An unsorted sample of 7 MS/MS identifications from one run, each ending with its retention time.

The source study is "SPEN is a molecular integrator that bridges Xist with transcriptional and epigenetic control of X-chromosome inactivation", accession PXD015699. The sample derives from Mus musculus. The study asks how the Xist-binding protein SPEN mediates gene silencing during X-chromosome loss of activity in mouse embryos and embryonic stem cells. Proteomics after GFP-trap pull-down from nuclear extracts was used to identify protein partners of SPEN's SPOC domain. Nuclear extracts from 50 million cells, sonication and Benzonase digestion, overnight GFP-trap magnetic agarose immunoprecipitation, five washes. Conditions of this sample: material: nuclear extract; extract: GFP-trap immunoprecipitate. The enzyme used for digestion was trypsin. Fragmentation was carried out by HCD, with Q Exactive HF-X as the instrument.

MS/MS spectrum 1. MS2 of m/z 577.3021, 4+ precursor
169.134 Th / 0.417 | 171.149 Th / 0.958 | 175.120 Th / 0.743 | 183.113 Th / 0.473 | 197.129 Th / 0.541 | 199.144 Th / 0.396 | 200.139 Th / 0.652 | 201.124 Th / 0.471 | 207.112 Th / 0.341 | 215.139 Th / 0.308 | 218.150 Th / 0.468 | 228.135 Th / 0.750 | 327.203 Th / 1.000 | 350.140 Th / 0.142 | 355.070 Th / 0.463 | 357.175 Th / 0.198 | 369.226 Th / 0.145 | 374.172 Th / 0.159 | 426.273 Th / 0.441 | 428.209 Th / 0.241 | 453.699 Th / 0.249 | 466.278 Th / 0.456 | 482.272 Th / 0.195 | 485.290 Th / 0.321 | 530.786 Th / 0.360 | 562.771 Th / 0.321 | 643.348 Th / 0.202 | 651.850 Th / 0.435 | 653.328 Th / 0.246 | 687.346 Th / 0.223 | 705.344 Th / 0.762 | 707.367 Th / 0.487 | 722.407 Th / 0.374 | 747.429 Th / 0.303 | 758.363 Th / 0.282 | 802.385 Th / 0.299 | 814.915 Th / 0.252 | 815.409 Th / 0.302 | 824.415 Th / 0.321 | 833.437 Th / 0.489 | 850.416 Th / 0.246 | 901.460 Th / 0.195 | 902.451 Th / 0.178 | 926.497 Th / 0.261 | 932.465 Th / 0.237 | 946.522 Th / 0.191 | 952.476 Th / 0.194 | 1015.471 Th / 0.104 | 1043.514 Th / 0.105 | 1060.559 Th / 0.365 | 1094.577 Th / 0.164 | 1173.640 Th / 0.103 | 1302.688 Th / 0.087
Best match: VVQVYADTQEINLKGDSEVAK, 99%
Matched peaks: 171.149 = a2 | 199.144 = b2 | 200.139 = y2-H2O | 201.124 = y2-NH3 | 218.150 = y2 | 228.135 = int VQ | 327.203 = b3 | 357.175 = int EIN | 426.273 = b4 | 530.786 = y10++ | 643.348 = b6-NH3 | 651.850 = y12++ | 705.344 = y7 | 707.367 = y13-NH3++ | 814.915 = y15-H2O++ | 815.409 = y15-NH3++ | 833.437 = y8 | 946.522 = y9 | 1060.559 = y10 | 1173.640 = y11 | 1302.688 = y12
tR = 52.7 min

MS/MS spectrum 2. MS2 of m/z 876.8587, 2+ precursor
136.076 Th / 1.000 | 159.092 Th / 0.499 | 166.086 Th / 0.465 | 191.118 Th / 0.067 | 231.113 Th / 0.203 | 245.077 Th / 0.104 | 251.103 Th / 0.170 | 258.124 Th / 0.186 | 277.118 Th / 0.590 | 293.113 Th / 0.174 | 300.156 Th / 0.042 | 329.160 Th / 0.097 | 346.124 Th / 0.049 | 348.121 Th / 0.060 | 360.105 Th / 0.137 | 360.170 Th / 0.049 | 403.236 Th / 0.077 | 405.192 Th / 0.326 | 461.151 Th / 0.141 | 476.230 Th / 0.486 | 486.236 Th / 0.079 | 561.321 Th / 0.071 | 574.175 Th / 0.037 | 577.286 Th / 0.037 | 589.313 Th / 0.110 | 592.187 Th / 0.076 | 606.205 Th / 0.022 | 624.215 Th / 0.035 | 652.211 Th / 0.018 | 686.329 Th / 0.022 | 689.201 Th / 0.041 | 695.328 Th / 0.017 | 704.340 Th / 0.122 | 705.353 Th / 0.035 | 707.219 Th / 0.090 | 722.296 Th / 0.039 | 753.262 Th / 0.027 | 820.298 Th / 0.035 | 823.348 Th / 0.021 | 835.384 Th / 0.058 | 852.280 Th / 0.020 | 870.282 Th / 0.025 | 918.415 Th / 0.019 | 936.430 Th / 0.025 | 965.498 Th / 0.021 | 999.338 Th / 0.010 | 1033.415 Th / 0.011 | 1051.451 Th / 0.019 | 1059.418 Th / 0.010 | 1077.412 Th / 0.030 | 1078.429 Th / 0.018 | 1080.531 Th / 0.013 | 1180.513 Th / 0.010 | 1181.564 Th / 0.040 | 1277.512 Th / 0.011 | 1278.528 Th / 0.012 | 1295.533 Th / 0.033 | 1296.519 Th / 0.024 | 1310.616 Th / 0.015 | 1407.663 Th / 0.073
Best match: FAWAIDMTDEDYEF, 99%
Matched peaks: 136.076 = imm. Y | 159.092 = imm. W | 166.086 = y1 | 191.118 = a2 | 245.077 = int DE | 258.124 = int AW | 277.118 = y2-H2O | 293.113 = int YE | 300.156 = int AID | 329.160 = int AWA | 346.124 = int TDE | 348.121 = int DMT | 360.105 = int DED | 405.192 = b3 | 461.151 = int TDED | 476.230 = b4 | 486.236 = int WAID | 561.321 = a5 | 589.313 = b5 | 686.329 = b6-H2O | 704.340 = b6 | 835.384 = b7 | 918.415 = b8-H2O | 936.430 = b8 | 1051.451 = b9 | 1180.513 = b10 | 1295.533 = b11
tR = 106.1 min

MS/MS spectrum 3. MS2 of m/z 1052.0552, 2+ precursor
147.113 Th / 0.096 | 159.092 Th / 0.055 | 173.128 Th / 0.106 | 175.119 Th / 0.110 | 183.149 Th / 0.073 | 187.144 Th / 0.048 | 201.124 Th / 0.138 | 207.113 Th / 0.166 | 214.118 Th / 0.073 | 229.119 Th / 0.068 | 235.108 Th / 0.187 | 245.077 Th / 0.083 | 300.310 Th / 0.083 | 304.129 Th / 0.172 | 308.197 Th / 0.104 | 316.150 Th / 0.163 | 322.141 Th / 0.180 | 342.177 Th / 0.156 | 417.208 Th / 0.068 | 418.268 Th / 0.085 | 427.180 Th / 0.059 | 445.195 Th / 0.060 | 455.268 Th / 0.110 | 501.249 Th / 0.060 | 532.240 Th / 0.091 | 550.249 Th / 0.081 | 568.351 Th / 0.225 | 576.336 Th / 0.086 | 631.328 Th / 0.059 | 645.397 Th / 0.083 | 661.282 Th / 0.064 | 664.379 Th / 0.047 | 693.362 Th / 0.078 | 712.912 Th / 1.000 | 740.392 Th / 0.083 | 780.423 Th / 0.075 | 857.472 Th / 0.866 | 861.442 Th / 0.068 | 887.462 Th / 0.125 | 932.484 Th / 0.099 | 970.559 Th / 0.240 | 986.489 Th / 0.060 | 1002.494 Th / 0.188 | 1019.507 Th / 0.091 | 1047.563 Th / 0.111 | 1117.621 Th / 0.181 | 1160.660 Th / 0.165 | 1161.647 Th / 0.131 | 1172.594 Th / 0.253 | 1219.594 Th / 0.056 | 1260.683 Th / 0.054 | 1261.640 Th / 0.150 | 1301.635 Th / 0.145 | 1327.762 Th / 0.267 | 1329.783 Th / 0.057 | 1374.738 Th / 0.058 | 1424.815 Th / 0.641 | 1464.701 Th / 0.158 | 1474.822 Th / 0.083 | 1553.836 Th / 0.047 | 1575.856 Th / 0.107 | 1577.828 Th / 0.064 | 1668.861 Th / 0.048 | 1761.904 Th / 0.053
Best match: SFSLDEPPLFIPDNIATVK, 99%
Matched peaks: 147.113 = y1 | 173.128 = int SL-CO | 201.124 = int SL | 207.113 = a2 | 229.119 = int LD | 235.108 = b2 | 245.077 = int DE | 304.129 = b3-H2O | 308.197 = int PPL | 316.150 = int SLD | 322.141 = b3 | 417.208 = b4-H2O | 418.268 = y4 | 445.195 = int SLDE | 455.268 = int PPLF | 532.240 = b5-H2O | 550.249 = b5 | 568.351 = int PPLFI | 645.397 = y6 | 661.282 = b6-H2O | 664.379 = y12++ | 712.912 = y13++ | 857.472 = y8 | 970.559 = y9 | 986.489 = b9 | 1117.621 = y10 | 1327.762 = y12 | 1424.815 = y13 | 1553.836 = y14 | 1668.861 = y15
tR = 94.8 min

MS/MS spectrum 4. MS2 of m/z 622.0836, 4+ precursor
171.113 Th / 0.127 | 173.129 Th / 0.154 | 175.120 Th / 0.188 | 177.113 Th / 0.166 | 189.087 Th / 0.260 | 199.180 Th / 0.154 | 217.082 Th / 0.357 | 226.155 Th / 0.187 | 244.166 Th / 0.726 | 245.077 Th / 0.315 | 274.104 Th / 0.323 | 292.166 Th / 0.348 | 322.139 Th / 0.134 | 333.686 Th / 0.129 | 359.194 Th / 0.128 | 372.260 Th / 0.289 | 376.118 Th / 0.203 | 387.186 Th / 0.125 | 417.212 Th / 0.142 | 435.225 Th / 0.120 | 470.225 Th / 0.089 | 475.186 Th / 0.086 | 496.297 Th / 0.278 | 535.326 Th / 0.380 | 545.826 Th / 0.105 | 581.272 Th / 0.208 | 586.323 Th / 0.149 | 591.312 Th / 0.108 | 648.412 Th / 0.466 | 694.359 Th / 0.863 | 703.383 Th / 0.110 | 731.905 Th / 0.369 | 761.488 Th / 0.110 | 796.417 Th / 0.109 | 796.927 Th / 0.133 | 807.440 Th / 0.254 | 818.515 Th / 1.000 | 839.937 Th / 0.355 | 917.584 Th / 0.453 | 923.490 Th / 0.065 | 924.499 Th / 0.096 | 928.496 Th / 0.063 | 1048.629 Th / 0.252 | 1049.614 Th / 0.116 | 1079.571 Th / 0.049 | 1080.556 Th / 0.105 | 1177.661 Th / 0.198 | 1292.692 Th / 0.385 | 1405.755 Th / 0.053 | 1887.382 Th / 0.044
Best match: MKGYTLLSEGIDEMVGIIYKPK, 99%
Matched peaks: 171.113 = int GI | 189.087 = int SE-CO | 217.082 = int SE | 226.155 = y2-H2O | 244.166 = y2 | 245.077 = int DE | 274.104 = int SEG | 292.166 = int YK | 322.139 = int GYT | 372.260 = y3 | 376.118 = int DEM | 387.186 = int LSEG | 435.225 = int GYTL | 475.186 = int DEMV | 535.326 = y4 | 581.272 = b5 | 648.412 = y5 | 694.359 = b6 | 703.383 = y12++ | 731.905 = y13++ | 761.488 = y6 | 796.417 = y14++ | 807.440 = b7 | 818.515 = y7 | 839.937 = y15++ | 917.584 = y8 | 1048.629 = y9 | 1080.556 = b10 | 1177.661 = y10 | 1292.692 = y11 | 1405.755 = y12
tR = 87.2 min

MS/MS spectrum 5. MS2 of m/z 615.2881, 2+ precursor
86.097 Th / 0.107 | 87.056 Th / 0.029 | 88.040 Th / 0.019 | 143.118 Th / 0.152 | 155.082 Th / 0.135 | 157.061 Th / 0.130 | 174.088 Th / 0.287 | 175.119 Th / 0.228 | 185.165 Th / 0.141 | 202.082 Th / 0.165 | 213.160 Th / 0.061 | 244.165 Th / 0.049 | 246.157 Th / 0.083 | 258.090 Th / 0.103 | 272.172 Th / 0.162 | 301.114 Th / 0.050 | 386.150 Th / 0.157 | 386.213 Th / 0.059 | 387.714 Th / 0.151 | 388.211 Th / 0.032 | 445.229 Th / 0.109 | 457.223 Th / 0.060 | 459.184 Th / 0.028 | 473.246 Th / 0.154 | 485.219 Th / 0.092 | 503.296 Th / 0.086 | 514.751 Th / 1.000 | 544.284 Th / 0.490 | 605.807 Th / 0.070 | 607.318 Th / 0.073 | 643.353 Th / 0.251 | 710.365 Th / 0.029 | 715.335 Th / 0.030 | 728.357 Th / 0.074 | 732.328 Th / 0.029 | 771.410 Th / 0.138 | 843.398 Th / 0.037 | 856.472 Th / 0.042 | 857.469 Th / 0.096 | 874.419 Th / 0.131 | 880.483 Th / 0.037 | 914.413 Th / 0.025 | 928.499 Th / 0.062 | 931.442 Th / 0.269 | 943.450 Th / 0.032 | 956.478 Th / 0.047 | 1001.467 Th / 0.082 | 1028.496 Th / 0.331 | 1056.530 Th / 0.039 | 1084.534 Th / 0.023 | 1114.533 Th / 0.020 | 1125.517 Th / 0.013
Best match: NSPGCQVASNPR, 99%
Matched peaks: 87.056 = a1 | 155.082 = int PG | 174.088 = a2 | 175.119 = y1 | 202.082 = b2 | 258.090 = int PGC | 272.172 = y2 | 386.150 = int PGCQ | 386.213 = y3 | 457.223 = y9-H2O++ | 473.246 = y4 | 485.219 = int PGCQV | 514.751 = y10++ | 544.284 = y5 | 643.353 = y6 | 771.410 = y7 | 874.419 = y8 | 914.413 = y9-NH3 | 931.442 = y9 | 1028.496 = y10
tR = 24.5 min

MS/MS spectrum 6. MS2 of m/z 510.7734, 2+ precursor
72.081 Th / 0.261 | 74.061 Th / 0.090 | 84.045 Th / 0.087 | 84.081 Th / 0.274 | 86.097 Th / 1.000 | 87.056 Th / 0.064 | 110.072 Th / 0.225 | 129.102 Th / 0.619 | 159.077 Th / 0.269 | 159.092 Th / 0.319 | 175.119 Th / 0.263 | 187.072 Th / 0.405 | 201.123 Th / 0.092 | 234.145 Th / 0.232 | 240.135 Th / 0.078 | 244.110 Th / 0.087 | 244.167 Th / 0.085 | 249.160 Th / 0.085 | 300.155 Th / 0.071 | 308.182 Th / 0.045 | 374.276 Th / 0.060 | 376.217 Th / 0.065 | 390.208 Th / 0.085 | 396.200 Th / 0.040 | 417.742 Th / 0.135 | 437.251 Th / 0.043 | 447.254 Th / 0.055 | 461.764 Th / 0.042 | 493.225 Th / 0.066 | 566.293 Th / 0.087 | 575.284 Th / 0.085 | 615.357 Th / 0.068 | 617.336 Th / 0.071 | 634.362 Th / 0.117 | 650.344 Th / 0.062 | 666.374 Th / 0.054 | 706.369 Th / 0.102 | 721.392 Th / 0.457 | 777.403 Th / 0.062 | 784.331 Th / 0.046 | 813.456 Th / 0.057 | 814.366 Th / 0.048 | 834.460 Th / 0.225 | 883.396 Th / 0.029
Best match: GEISMEKVK, 98%
Matched peaks: 72.081 = imm. V | 84.045 = imm. E-H2O | 84.081 = imm. K-NH3 | 86.097 = imm. L/I | 129.102 = y1-H2O | 159.077 = a2 | 187.072 = b2 | 201.123 = int IS | 300.155 = b3 | 374.276 = y3 | 417.742 = y7++ | 617.336 = y5-NH3 | 634.362 = y5 | 721.392 = y6
tR = 25.9 min

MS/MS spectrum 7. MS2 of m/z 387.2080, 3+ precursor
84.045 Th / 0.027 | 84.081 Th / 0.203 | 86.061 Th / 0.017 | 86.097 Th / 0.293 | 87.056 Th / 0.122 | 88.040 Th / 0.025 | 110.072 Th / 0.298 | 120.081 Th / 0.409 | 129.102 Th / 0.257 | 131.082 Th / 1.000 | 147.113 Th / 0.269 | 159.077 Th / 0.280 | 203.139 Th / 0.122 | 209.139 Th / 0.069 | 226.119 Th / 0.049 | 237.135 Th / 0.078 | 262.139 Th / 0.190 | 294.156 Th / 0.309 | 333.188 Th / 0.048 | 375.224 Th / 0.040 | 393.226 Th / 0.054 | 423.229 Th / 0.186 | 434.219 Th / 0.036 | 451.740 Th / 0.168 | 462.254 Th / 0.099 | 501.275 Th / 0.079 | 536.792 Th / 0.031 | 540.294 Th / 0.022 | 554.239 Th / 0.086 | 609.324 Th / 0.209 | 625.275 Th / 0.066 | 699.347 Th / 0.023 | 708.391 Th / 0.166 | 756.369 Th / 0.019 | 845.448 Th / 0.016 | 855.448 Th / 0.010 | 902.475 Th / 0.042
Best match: SAVGHVFSLDK, 99%
Matched peaks: 84.081 = imm. K-NH3 | 86.097 = imm. L/I | 88.040 = imm. D | 110.072 = imm. H | 120.081 = imm. F | 129.102 = y1-H2O | 131.082 = a2 | 147.113 = y1 | 159.077 = b2 | 209.139 = int HV-CO | 237.135 = int HV | 262.139 = y2 | 294.156 = int VGH | 375.224 = y3 | 393.226 = int VGHV | 423.229 = y7++ | 434.219 = b5-H2O | 451.740 = y8++ | 462.254 = y4 | 501.275 = y9++ | 536.792 = y10++ | 609.324 = y5 | 708.391 = y6 | 845.448 = y7 | 902.475 = y8
tR = 39.6 min